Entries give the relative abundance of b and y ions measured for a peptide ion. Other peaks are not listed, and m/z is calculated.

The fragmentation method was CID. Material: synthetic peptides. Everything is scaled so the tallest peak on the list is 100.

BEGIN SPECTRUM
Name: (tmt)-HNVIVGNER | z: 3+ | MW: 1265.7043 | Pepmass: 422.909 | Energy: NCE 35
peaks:
175.1190;1 y1
241.1397;20 b2++
287.6508;9 y5++
290.6739;100 b3++
344.1928;14 y6++
347.2159;45 b4++
367.2291;6 b1
393.7271;1 y7++
396.7501;28 b5++
418.2045;2 y3
475.2259;38 y4
481.2720;7 b2
482.2823;3 b7++
546.8036;2 b8++
574.2944;69 y5
580.3405;31 b3
687.3784;34 y6
693.4245;8 b4
END SPECTRUM

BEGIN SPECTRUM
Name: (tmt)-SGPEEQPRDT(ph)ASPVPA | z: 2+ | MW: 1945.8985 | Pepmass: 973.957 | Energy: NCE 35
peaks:
317.2022;2 b1
374.2237;2 b2
383.2289;2 y4
470.2609;3 y5
471.2765;1 b3
541.2980;2 y6
555.7907;3 b8++
600.3190;7 b4
609.7794;1 y11++
613.3041;13 b9++
674.3007;1 y12++
703.8112;4 b10++
729.3616;12 b5
738.8220;1 y13++
739.3297;5 b11++
782.8458;12 b12++
787.3483;9 y14++
815.8591;2 y15++
831.3721;8 b13++
837.3390;3 y8
857.4202;29 b6
880.9063;100 b14++
929.4327;9 b15++
954.4730;2 b7
993.4401;1 y9
1090.4929;11 y10
1110.5741;3 b8
1218.5514;1 y11
1225.6011;11 b9
1347.5940;2 y12
1406.6151;2 b10
1477.6522;5 b11
1564.6842;1 b12
1573.6895;1 y14
1630.7108;1 y15
1760.8054;1 b14
END SPECTRUM

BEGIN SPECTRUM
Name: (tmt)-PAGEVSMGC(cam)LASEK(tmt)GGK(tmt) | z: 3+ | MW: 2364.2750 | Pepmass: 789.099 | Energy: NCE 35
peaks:
327.2230;4 b1
376.2757;74 y1
398.2601;17 b2
424.2919;43 y4++
433.2972;13 y2
455.2816;30 b3
488.8132;22 y5++
490.3187;70 y3
532.3292;61 y6++
567.8478;35 y7++
584.3242;74 b4
624.3898;39 y8++
683.3926;78 b5
704.4052;30 y9++
732.9159;74 y10++
770.4246;100 b6
798.4361;17 y11++
841.9521;70 y12++
847.5765;43 y4
891.4863;78 y13++
901.4651;22 b7
938.4891;52 b14++
956.0076;26 y14++
958.4865;26 b8
966.9998;30 b15++
976.6191;39 y5
984.5184;74 y15++
995.5106;13 b16++
1020.0369;22 y16++
1063.6511;43 y6
1118.5172;26 b9
1134.6884;39 y7
1231.6012;13 b10
1247.7723;9 y8
1302.6383;17 b11
1518.7130;17 b13
END SPECTRUM

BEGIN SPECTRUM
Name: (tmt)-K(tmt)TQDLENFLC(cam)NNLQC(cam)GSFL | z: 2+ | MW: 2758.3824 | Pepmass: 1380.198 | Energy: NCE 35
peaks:
583.2545;6 y5
587.4281;22 b1
688.4758;4 b2
711.3130;10 y6
774.4453;11 b9++
816.5344;11 b3
824.3971;2 y7
854.4606;8 b10++
911.4821;18 b11++
931.5613;100 b4
938.4400;4 y8
968.5036;53 b12++
1025.0457;60 b13++
1044.6454;21 b5
1052.4829;3 y9
1089.0750;73 b14++
1169.0902;16 b15++
1173.6880;52 b6
1197.6010;22 b16++
1212.5135;7 y10
1241.1169;53 b17++
1287.7308;41 b7
1314.6511;32 b18++
1325.5977;12 y11
1434.7993;44 b8
1472.6661;4 y12
1547.8834;67 b9
1586.7090;6 y13
1707.9141;15 b10
1715.7516;1 y14
1821.9569;19 b11
1828.8357;4 y15
1935.9999;17 b12
END SPECTRUM

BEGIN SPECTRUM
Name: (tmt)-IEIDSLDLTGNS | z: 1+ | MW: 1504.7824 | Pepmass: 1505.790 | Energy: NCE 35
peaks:
472.2969;7 b2
585.3809;7 b3
700.4079;51 b4
787.4399;17 b5
900.5240;15 b6
1015.5509;100 b7
1128.6350;32 b8
1229.6826;23 b9
1286.7041;9 b10
1400.7471;31 b11
END SPECTRUM

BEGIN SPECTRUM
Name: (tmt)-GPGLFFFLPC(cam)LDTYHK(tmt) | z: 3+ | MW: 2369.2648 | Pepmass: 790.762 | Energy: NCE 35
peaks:
257.1710;5 y2++
287.1917;1 b1
338.7026;3 y3++
376.2757;24 y1
389.2265;9 y4++
441.2659;2 b3
446.7399;2 y5++
503.2820;6 y6++
513.3347;58 y2
554.3500;12 b4
583.2973;3 y7++
631.8237;66 y8++
676.3979;18 y3
688.3657;14 y9++
701.4184;38 b5
761.8999;6 y10++
777.4457;13 y4
835.4341;3 y11++
848.4868;49 b6
892.4726;21 y5
908.9683;3 y12++
995.5552;44 b7
998.0054;10 b15++
1005.5566;8 y6
1042.5475;3 y15++
1108.6393;100 b8
1165.5873;6 y7
1262.6400;57 y8
1365.7227;3 b10
1375.7241;2 y9
1478.8068;2 b11
1593.8337;4 b12
1857.9447;3 b14
END SPECTRUM

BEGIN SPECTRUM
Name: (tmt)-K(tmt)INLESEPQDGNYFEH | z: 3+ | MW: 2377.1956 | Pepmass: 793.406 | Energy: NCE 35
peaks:
285.1194;3 y2
294.2177;1 b1++
350.7597;1 b2++
407.7812;7 b3++
432.1878;6 y3
464.3232;5 b4++
528.8445;30 b5++
553.7305;7 y9++
572.3605;15 b6++
587.4281;3 b1
595.2511;7 y4
636.8818;95 b7++
685.4082;9 b8++
700.5121;2 b2
709.2940;2 y5
726.2891;3 y12++
749.4375;22 b9++
766.3155;34 y6
806.9510;82 b10++
814.5551;2 b3
835.4617;11 b11++
881.3424;6 y7
892.4832;27 b12++
927.6392;3 b4
974.0148;51 b13++
1009.4010;1 y8
1047.5491;37 b14++
1056.6818;10 b5
1106.4537;25 y9
1112.0703;100 b15++
1143.7137;4 b6
1235.4963;2 y10
1272.7563;30 b7
1322.5284;5 y11
1497.8677;1 b9
END SPECTRUM

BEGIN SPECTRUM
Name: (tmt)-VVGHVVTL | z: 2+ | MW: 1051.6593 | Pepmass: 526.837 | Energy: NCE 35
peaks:
233.1496;7 y2
311.6974;27 b4++
329.2386;1 b1
332.2180;4 y3
361.2315;72 b5++
410.7657;100 b6++
431.2864;1 y4
461.2896;58 b7++
485.3285;2 b3
622.3874;15 b4
721.4558;19 b5
724.4352;3 y7
820.5242;10 b6
END SPECTRUM

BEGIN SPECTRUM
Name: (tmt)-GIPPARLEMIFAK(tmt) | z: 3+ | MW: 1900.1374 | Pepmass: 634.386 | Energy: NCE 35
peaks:
188.6415;1 y1++
287.1917;18 b1
376.2757;21 y1
400.2757;32 b2
411.2634;7 b6++
419.7565;1 y5++
447.3128;14 y2
497.3285;1 b3
532.3267;19 b8++
594.3813;30 y3
597.8469;11 b9++
618.8704;8 y8++
654.3890;7 y9++
665.4184;6 b5
702.9153;4 y10++
707.4653;12 y4
727.9232;6 b11++
751.4418;100 y11++
763.4418;8 b12++
807.9838;8 y12++
838.5058;18 y5
967.5484;4 y6
1080.6324;5 y7
1307.7708;1 y9
END SPECTRUM

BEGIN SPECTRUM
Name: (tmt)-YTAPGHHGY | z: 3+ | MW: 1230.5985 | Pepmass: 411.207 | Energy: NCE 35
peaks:
182.0812;2 y1
239.1026;5 y2
334.1510;100 y6++
369.6695;4 y7++
376.1616;3 y3
393.2336;6 b1
428.7294;3 b6++
494.2812;16 b2
497.2588;5 b7++
513.2205;2 y4
525.7695;5 b8++
565.3184;44 b3
570.2419;8 y5
667.2947;26 y6
END SPECTRUM